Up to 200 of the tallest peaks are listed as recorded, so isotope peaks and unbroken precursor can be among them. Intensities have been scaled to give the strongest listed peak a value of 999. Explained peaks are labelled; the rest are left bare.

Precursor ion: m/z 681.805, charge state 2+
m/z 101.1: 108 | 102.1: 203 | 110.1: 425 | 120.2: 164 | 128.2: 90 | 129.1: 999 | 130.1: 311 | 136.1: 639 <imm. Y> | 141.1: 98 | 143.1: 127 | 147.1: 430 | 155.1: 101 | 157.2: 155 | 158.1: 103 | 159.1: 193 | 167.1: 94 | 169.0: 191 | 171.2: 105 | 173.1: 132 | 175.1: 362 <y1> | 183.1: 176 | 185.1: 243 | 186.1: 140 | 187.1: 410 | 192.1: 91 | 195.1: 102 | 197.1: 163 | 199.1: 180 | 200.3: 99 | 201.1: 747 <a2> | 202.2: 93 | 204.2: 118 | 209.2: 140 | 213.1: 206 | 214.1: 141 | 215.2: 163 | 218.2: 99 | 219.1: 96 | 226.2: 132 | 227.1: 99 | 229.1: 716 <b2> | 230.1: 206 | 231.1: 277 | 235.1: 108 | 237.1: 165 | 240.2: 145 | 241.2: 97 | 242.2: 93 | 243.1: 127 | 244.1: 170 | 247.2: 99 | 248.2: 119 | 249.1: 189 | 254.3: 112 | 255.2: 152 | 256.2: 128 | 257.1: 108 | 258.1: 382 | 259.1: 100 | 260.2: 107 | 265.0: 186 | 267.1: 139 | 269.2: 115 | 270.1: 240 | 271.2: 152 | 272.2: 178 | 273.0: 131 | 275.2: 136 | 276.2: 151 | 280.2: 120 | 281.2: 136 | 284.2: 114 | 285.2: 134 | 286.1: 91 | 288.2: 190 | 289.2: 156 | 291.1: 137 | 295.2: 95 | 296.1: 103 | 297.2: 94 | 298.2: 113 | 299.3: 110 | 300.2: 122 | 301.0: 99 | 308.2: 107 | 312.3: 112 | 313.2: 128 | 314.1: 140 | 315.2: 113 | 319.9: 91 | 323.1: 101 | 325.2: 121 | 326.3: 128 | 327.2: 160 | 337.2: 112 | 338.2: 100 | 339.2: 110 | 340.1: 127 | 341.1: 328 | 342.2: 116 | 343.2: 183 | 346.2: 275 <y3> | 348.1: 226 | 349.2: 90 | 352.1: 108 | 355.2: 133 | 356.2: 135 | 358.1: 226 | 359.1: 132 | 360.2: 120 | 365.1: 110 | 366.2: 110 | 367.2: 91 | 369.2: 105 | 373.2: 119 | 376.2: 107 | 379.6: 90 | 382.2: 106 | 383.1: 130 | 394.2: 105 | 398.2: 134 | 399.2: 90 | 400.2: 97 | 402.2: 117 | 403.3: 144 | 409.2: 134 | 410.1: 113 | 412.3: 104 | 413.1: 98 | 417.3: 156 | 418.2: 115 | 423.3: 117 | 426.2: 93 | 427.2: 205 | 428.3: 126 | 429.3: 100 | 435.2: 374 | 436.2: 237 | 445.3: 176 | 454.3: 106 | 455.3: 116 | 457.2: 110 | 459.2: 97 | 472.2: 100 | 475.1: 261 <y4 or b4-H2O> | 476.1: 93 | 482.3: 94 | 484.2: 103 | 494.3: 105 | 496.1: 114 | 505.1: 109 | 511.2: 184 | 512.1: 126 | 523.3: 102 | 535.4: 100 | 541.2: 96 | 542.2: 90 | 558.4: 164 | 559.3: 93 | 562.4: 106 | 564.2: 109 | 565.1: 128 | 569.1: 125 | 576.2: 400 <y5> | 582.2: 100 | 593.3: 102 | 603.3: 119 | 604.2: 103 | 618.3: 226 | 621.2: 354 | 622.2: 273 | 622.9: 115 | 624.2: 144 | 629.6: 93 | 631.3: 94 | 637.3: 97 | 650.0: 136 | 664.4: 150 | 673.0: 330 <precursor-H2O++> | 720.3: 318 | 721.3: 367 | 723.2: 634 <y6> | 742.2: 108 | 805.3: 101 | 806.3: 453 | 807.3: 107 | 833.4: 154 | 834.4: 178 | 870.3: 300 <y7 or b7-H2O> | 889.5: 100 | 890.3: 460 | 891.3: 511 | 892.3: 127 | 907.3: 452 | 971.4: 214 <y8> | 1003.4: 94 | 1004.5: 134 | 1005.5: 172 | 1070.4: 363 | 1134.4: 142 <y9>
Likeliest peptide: VEYTM[+15.9949]FTEGNR
Assignment confidence: high
Close rivals: none found
Elemental formula: C58H87N15O21S; Share of listed intensity explained: 15%; Order not fixed by the main ion series: V1-E2, T4-M5, T7-E8, G9-N10

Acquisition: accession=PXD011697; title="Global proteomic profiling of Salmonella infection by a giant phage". The sample derives from Salmonella phage SPN3US. Cleavage enzyme: trypsin. The instrument was Orbitrap Fusion Lumos. MS2 resolution: low (0.5 m/z tolerance).